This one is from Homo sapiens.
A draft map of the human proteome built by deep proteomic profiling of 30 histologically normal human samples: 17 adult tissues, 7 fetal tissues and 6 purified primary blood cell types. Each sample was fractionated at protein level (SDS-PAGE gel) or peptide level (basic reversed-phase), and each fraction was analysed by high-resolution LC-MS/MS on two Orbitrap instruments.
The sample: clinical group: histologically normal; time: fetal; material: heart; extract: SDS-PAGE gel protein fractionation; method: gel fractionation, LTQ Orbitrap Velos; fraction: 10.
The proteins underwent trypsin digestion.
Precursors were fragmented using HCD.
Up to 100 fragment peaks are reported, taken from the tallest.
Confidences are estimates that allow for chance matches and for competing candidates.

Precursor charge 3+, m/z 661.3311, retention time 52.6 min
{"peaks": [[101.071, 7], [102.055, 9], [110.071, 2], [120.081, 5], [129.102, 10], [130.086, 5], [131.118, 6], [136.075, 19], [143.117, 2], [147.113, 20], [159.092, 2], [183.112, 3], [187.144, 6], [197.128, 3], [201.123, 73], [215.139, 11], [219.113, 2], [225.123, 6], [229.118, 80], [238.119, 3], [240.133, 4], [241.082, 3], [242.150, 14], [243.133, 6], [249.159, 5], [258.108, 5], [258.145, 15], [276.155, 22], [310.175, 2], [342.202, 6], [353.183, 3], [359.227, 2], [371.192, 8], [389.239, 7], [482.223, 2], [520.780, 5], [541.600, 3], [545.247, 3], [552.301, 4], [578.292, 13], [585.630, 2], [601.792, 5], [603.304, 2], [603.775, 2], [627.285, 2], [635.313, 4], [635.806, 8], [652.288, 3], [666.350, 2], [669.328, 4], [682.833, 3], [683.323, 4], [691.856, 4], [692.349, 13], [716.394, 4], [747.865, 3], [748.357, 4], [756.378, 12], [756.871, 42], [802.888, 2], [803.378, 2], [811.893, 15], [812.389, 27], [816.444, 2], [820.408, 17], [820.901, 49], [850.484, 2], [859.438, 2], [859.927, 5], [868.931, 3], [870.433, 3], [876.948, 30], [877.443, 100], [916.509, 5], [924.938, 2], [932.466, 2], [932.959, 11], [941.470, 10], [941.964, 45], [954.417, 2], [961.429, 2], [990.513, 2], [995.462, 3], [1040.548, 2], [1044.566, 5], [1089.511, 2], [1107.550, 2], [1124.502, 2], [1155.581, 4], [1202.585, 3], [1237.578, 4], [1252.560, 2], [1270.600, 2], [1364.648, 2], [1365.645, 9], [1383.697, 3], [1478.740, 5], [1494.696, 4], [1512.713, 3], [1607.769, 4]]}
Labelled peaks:
m/z 147.113: y1 +K
m/z 276.155: y2 +E
m/z 389.239: y3 +I
m/z 552.301: y4 +Y
m/z 666.350: y5 +N
m/z 1040.548: y8 +RFA
m/z 520.780: y8(2+)
m/z 1155.581: y9 +D
m/z 578.292: y9(2+)
m/z 1270.600: y10 +N(deam)
m/z 635.806: y10(2+)
m/z 1383.697: y11 +L
m/z 692.349: y11(2+)
m/z 1512.713: y12 +E
m/z 756.871: y12(2+)
m/z 820.901: y13(2+) +Q
m/z 877.443: y14(2+) +L
m/z 941.964: y15(2+) +E
m/z 229.118: b2 +VE
m/z 342.202: b3 +L
m/z 129.102: y1-H2O
m/z 130.086: y1-NH3
m/z 258.145: y2-H2O
m/z 627.285: y10-NH3(2+)
m/z 747.865: y12-H2O(2+)
m/z 748.357: y12-NH3(2+)
m/z 811.893: y13-H2O(2+)
m/z 812.389: y13-NH3(2+)
m/z 868.931: y14-NH3(2+)
m/z 932.959: y15-H2O(2+)
m/z 201.123: a2
m/z 215.139: int EL-CO
m/z 219.113: int FA
m/z 225.123: int EL-H2O
m/z 242.150: int LQ
m/z 243.133: int EL
m/z 258.108: int QE
m/z 353.183: int ELQ-H2O
m/z 371.192: int ELQ
m/z 101.071: imm. Q
m/z 102.055: imm. E
m/z 120.081: imm. F
m/z 136.075: imm. Y
Peptide candidates:
- VELQELN(deam)DRFANYIEK	very high
Error: -3.9 ppm
Explained intensity: 75%
Cleavages seen: 13 of 15
Source protein: Desmin (DES, P17661)
Residues: 110-125